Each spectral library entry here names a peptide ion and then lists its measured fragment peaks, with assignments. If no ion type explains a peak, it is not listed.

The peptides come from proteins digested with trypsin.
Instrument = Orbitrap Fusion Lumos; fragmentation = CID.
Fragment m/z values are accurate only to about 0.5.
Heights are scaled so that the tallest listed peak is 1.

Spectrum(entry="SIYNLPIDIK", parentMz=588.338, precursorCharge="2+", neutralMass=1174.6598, masses=[173.17, 201.17, 260.34, 375.16, 461.20, 478.27, 488.40, 489.42, 574.30, 698.50, 812.56, 916.53, 975.62, 976.55, 1029.56], heights=[0.152, 0.173, 0.134, 0.231, 0.194, 0.106, 0.624, 0.116, 0.250, 0.196, 0.196, 0.127, 1.000, 0.639, 0.135], assignment=["a2", "b2", "y2", "y3", "b4-NH3", "b4", "y4", "y4 isotope", "b5-NH3", "y6", "y7", "b8", "y8", "y8 isotope", "b9"])
Confidence: 99%